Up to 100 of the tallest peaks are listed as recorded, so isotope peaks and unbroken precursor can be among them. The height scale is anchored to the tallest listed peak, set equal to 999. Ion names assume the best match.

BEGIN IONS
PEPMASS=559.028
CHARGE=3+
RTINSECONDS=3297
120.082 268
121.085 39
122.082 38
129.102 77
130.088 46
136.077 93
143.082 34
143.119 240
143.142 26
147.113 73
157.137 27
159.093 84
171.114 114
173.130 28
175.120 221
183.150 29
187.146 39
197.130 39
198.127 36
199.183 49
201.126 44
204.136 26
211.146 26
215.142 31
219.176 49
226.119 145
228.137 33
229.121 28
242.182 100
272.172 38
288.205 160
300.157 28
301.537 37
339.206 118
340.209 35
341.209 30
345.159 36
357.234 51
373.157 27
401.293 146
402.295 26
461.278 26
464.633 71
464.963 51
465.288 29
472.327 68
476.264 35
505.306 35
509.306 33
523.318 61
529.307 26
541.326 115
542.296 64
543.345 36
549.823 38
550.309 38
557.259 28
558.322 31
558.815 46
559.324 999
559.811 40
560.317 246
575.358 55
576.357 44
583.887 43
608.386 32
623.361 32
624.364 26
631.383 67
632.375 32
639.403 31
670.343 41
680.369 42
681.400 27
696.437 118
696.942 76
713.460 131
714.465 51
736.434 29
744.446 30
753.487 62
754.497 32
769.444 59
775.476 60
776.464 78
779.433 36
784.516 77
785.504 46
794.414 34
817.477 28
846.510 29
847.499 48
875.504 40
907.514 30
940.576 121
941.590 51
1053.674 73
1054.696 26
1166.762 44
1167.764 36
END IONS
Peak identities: 147.113 (y1), 713.460 (y6), 357.234 (y6^2), 940.576 (y9), 1053.674 (y10), 1166.762 (y11), 583.887 (y11^2), 696.437 (y13^2), 171.114 (b2), 509.306 (b5), 129.102 (y1-18), 130.088 (y1-17), 575.358 (y11-17^2), 639.403 (y12-17^2), 775.476 (b8-17), 143.119 (a2), 228.137 (internal GVA), 339.206 (internal LPQ), 340.209 (internal LPQ M+1), 696.942 (y13^2 M+1), 714.465 (y6 M+1), 1167.764 (y11 M+1)
Sequences that fit:
* GLLPQLLGVAPEK[Dimethyl]AIK | high
PTMs: dimethylation on K13 | Formula: C79H139N19O20 | Matched intensity: 24%

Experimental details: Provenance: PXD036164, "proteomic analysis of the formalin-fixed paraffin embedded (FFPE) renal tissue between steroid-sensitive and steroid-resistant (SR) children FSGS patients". Sampled organism(s): Homo sapiens. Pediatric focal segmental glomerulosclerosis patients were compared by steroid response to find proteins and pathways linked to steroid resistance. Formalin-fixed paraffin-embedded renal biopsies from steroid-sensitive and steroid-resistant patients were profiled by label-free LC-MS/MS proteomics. Recorded for this sample: material: kidney biopsy, formalin-fixed paraffin-embedded; clinical group: focal segmental glomerulosclerosis (children). Proteins were proteolysed with trypsin. Fragmentation by HCD; spectra measured on Q Exactive HF.